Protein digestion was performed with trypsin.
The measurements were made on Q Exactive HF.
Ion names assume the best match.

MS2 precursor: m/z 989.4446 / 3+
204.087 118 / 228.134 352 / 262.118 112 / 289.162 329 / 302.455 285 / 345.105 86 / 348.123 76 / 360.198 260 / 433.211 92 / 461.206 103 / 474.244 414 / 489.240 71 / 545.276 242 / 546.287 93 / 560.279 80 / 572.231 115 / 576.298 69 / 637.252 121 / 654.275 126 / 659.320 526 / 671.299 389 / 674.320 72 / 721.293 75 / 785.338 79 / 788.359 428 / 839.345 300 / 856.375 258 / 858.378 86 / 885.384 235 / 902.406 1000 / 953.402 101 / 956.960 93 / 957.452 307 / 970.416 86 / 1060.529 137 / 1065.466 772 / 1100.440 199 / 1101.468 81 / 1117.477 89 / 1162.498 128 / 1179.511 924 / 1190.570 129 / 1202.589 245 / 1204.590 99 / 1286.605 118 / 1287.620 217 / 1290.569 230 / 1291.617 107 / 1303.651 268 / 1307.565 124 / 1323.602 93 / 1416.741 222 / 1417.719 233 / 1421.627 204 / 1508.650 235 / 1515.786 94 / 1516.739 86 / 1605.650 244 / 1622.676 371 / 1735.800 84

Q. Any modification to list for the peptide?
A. No modification to report.

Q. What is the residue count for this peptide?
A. It has 26 residues.

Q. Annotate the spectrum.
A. 289.162 -> y2 +NR, 360.198 -> y3 +A, 474.244 -> y4 +N, 545.276 -> y5 +A, 659.320 -> y6 +N, 788.359 -> y7 +E, 902.406 -> y8 +N, 1065.466 -> y9 +Y, 1179.511 -> y10 +N, 1307.565 -> y11 +Q, 1421.627 -> y12 +N, 1508.650 -> y13 +S, 1622.676 -> y14 +N, 1735.800 -> y15 +I, 228.134 -> b2 +NI, 572.231 -> b5 +DDN, 671.299 -> b6 +V, 785.338 -> b7 +N, 856.375 -> b8 +A, 970.416 -> b9 +N, 1117.477 -> b10 +F, 885.384 -> y8-NH3, 1162.498 -> y10-NH3, 1605.650 -> y14-NH3, 654.275 -> b6-NH3, 839.345 -> b8-NH3, 953.402 -> b9-NH3, 262.118 -> internal NF, 345.105 -> internal DDN

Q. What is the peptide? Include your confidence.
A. NIDDNVNANFNINSNQNYNENANANR, 0.90

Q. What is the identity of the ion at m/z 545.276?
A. You are looking at y5 at m/z 545.276, which corresponds to the last 5 residues (ANANR), charge 1+.

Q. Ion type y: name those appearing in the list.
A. y2, y3, y4, y5, y6, y7, y8, y9, y10, y11, y12, y13, y14 and y15.

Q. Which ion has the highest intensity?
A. That's y8 at m/z 902.406, in other words the last 8 residues (NENANANR), charge 1+.

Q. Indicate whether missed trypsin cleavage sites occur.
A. No missed sites.